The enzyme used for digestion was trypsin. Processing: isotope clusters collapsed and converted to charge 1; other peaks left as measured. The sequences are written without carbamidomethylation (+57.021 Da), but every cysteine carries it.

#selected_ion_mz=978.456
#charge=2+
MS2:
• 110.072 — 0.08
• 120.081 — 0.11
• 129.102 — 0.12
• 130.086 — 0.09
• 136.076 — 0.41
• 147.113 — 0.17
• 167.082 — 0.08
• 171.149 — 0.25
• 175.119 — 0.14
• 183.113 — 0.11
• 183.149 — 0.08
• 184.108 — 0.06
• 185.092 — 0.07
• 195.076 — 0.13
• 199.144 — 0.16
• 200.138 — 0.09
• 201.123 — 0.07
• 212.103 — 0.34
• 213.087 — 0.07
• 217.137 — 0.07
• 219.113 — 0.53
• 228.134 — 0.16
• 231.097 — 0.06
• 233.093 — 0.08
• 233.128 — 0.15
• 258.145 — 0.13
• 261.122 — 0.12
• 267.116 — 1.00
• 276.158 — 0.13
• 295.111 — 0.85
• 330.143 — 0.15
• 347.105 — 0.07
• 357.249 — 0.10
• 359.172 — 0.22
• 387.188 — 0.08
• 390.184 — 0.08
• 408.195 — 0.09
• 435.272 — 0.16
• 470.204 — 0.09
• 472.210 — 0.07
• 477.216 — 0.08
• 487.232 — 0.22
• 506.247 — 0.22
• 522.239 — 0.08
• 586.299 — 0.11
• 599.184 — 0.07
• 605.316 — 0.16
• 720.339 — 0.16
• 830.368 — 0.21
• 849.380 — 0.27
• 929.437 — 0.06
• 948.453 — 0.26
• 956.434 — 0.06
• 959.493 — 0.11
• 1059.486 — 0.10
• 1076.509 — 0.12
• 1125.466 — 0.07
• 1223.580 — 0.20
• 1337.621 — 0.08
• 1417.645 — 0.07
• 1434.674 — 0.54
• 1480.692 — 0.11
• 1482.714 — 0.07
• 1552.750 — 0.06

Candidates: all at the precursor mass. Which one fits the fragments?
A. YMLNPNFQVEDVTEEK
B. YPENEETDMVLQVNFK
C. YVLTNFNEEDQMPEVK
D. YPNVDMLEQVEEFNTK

Answer: A, YMLNPNFQVEDVTEEK.

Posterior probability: 99%
Peak annotations:
immonium F: 120.08
y1-H2O: 129.10
y1-NH3: 130.09
immonium Y: 136.08
y1: 147.11
int(VT-H2O): 183.11
int(NP-CO): 184.11
int(LN-CO): 200.14
int(VT): 201.12
int(NP): 212.10
int(TE-H2O): 213.09
int(LN): 228.13
int(TE): 231.10
y2-H2O: 258.15
a2: 267.12
y2: 276.16
b2: 295.11
int(MLN): 359.17
y3-H2O: 387.19
b3-H2O: 390.18
b3: 408.20
int(PNFQ): 487.23
y4: 506.25
b4: 522.24
int(PNFQV): 586.30
y5: 605.32
y6: 720.34
y7: 849.38
y8: 948.45
y9-NH3: 1059.49
y9: 1076.51
y10: 1223.58
y11: 1337.62
y12-NH3: 1417.65
y12: 1434.67